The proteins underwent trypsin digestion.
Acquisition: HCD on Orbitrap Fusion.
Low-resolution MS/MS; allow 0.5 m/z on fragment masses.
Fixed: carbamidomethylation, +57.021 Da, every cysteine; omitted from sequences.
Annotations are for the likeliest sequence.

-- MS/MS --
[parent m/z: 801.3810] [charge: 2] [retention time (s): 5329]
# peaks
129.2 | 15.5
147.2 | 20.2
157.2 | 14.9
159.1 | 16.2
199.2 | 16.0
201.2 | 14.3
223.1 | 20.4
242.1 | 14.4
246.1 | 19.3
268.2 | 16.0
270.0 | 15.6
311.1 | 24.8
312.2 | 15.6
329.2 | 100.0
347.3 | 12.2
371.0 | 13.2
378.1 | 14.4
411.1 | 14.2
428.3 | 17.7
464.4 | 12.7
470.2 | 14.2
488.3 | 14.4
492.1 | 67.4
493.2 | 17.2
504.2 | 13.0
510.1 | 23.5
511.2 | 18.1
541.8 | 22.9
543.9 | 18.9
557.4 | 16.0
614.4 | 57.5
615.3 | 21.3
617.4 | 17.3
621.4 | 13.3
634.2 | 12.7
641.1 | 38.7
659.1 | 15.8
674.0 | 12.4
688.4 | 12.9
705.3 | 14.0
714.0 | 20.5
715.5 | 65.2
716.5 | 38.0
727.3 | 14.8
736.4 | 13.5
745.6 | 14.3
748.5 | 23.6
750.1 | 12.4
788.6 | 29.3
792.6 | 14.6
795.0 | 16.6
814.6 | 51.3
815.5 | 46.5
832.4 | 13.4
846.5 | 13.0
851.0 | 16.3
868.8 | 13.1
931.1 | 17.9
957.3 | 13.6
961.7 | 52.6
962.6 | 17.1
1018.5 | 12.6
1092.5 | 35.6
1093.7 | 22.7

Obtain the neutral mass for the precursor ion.
1600.747 Da [(m/z − 1.00728) × 2].

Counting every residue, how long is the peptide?
The peptide has 14 residues.

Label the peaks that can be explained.
y1 (147.2), y2 (246.1), y5 (557.4), y6 (614.4), y7 (715.5), y8 (814.6), y9 (961.7), y10 (1092.5), b1 (159.1), b3 (347.3), b4 (510.1), b5 (641.1), y1-H2O (129.2), b2-H2O (242.1), b3-H2O (329.2), b4-H2O (492.1), parent-H2O²⁺ (792.6), b4-H2O+i (493.2), y6+i (615.3), y7+i (716.5), y9+i (962.6)

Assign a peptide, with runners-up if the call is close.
{"[+43.0058]-DTSYMFVTGPDVVK": "90%"}